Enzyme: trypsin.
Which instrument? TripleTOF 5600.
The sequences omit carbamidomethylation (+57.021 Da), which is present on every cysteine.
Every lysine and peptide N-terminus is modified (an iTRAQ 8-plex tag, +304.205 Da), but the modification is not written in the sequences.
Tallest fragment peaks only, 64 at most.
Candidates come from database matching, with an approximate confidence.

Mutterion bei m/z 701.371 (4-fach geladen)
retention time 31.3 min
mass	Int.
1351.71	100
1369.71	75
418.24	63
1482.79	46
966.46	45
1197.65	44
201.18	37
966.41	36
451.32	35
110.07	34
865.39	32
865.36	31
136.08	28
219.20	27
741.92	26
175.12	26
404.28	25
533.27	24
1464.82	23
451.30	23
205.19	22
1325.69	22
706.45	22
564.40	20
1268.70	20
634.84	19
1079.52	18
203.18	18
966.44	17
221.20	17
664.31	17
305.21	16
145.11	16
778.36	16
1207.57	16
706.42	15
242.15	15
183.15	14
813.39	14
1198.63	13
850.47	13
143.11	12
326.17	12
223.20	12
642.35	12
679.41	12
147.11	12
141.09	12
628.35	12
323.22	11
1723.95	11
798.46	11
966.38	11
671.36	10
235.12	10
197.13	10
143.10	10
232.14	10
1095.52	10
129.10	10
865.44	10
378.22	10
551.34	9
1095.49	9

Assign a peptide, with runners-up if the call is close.
KACNDATLIQITSNMDSVGR
Chance of being right: 99%

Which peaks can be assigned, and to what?
175.12 y1
232.14 y2
418.24 y4
533.27 y5
664.31 y6
778.36 y7
865.39 y8
966.44 y9
1079.52 y10
1207.57 y11
1197.65 b5
1268.70 b6
634.84 b6 2+
1369.71 b7
1482.79 b8
741.92 b8 2+
798.46 b9 2+
1723.95 b10
1351.71 b7-H2O
1464.82 b8-H2O
242.15 internal-IQ
305.21 whole tag